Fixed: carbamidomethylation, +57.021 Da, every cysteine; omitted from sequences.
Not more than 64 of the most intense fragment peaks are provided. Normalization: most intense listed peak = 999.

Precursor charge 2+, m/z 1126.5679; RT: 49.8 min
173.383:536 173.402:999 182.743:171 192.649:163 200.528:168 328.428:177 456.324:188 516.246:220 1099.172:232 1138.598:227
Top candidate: GQALM[+15.9949]LSGDPQGDSLFYPIVK
Assignment confidence: 60%
Alternative assignments: none of these [40%]
Neutral mass: 2251.121 Da
Peak annotations:
456.32  y4
1138.60  y10

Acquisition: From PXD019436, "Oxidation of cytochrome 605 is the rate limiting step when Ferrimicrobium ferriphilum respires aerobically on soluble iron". Sampled organism(s): Ferrimicrobium acidiphilum DSM 19497. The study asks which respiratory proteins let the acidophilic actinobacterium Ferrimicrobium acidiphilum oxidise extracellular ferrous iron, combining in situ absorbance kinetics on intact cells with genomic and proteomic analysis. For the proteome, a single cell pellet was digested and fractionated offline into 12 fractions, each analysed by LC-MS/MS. Experimental condition: run type: fraction series; strain: DSM 19497; material: cells; fraction: basic reverse phase fraction 11. Protease for the digest: trypsin. Acquisition details: instrument Orbitrap Fusion, fragmentation HCD.